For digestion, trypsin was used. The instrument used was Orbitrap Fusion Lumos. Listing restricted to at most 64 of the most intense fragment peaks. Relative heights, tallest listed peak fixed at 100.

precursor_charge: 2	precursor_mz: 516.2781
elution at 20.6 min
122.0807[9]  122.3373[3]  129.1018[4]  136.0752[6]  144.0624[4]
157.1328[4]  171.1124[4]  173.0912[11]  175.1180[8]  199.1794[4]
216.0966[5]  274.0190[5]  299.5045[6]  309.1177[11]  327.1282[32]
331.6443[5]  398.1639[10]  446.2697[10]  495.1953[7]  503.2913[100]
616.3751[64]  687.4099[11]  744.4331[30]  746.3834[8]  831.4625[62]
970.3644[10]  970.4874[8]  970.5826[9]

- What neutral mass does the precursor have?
  1030.542 Da; that is (m/z − 1.00728) times 2.

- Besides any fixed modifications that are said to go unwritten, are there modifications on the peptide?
  No modification to report.

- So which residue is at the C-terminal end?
  R, that is, arginine.

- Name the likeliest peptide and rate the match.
  1. EASGALGGLTR (firm)

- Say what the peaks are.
  y5 (503.2913), y6 (616.3751), y9 (831.4625), b4-H2O (327.1282), y8 (744.4331), a2 (173.0912), y7 (687.4099), b5-H2O (398.1639), y4 (446.2697), y1 (175.1180), internal ASG (216.0966), internal LG (171.1124)

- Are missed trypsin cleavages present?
  Missed cleavages: none.

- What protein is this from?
  threonine--tRNA ligase (SS50377_10888, V6LW53), residues 391 to 401.

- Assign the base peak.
  m/z 503.2913 is labelled y5, which refers to the last 5 residues (GGLTR), charge 1+.